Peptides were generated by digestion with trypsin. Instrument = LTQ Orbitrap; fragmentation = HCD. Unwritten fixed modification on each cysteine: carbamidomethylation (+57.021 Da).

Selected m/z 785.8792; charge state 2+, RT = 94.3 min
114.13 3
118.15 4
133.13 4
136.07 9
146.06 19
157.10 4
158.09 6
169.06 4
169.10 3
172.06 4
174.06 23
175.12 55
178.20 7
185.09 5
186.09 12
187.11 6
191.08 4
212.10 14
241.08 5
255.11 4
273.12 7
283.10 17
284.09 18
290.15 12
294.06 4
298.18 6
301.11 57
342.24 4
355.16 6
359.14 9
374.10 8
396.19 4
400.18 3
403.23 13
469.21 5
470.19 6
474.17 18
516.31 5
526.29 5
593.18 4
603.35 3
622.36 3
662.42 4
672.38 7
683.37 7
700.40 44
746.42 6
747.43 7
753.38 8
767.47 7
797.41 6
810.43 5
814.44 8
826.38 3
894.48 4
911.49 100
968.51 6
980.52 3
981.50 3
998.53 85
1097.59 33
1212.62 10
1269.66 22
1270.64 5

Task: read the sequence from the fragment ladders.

With m/z 785.8792 and charge 2+, the precursor has a neutral mass of 1569.744 Da.

y ions: C-terminus first, starting mass water plus a proton (19.018):
y1 175.12: +156.10 = R
y2 290.15: +115.03 = D
y3 403.23: +113.08 = L/I
y4 516.31: +113.08 = L/I
y5 603.35: +87.04 = S
y6 700.40: +97.05 = P
y7 814.44: +114.04 = N
y8 911.49: +97.05 = P
y9 998.53: +87.04 = S
y10 1097.59: +99.06 = V
y11 1212.62: +115.03 = D
y12 1269.66: +57.04 = G
The gap from the last y ion to the whole peptide (MH+) is 301.09, which corresponds to a mass that would fit D + W

The b ions, taken from the N-terminus, build up from a proton (1.007):
b1 174.06: +173.05 = M with the terminal +42.01
b3 359.14: +185.08 = a mass that would fit A + N, or G + Q
b4 474.17: +115.03 = D

Joining the ladders at b 174.06 and y 1269.66: 128.04 = Q

Peptide matched to the spectrum: (ac)-MQGDVSPNPSLIDR, computed mass 1569.746 Da. The masses do not tell L from I, so that choice is not read from the ladders.

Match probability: 99%
Matched peaks:
| m/z | ion |
|---|---|
| 146.06 | a1+ |
| 157.10 | internal SP-CO |
| 158.09 | y1-NH3+ |
| 169.10 | internal VS-H2O |
| 174.06 | b1+ |
| 175.12 | y1+ |
| 185.09 | internal SP |
| 186.09 | internal QG |
| 187.11 | internal VS |
| 212.10 | internal PN |
| 273.12 | y2-NH3+ |
| 290.15 | y2+ |
| 298.18 | internal PSL |
| 301.11 | internal QGD |
| 359.14 | b3+ |
| 396.19 | internal SPNP |
| 400.18 | internal QGDV |
| 403.23 | y3+ |
| 474.17 | b4+ |
| 516.31 | y4+ |
| 526.29 | internal PSLID |
| 603.35 | y5+ |
| 622.36 | internal PNPSLI |
| 683.37 | y6-NH3+ |
| 700.40 | y6+ |
| 797.41 | y7-NH3+ |
| 814.44 | y7+ |
| 911.49 | y8+ |
| 980.52 | y9-H2O+ |
| 981.50 | y9-NH3+ |
| 998.53 | y9+ |
| 1097.59 | y10+ |
| 1212.62 | y11+ |
| 1269.66 | y12+ |